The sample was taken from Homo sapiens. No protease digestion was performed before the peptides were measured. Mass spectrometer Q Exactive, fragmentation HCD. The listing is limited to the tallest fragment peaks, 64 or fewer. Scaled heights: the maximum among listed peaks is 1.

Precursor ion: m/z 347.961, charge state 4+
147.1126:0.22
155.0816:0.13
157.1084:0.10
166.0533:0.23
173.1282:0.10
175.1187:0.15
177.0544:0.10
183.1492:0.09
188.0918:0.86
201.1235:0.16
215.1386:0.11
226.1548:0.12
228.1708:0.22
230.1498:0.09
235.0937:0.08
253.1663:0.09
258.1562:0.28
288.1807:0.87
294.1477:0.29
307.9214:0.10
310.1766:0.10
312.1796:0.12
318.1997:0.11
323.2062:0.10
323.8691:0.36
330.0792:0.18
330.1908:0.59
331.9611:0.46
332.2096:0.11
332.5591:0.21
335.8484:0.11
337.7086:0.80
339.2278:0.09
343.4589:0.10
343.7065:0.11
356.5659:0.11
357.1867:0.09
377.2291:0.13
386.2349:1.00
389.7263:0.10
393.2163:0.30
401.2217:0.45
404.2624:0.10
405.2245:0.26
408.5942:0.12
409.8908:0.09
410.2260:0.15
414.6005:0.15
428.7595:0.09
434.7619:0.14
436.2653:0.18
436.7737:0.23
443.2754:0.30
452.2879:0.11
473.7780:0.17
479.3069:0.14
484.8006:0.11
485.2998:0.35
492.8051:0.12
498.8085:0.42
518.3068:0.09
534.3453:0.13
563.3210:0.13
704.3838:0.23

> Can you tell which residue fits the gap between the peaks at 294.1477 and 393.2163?
The distance between the peaks is 99.0686, which fits the residue mass of valine (V), 99.0684.

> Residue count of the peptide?
11 residues in total.

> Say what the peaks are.
166.0533,y1
230.1498,y2-CH4SO
258.1562,b2
294.1477,y2
323.2062,int PPK
331.9611,precursor-CH4SO(4+)
332.2096,precursor-CH4SO(4+) M+1
337.7086,b5(2+)
343.4589,precursor-H2O(4+)
343.7065,precursor-NH3(4+)
377.2291,a3
386.2349,b6(2+)
393.2163,y3
404.2624,y7-CH4SO(2+)
405.2245,b3
408.5942,b10(3+)
434.7619,b7(2+)
436.2653,y7(2+)
479.3069,int RPPK
492.8051,y8(2+)
498.8085,b8(2+)
518.3068,b4

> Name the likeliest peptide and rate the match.
RTFLRPPKVKM(ox) - very strong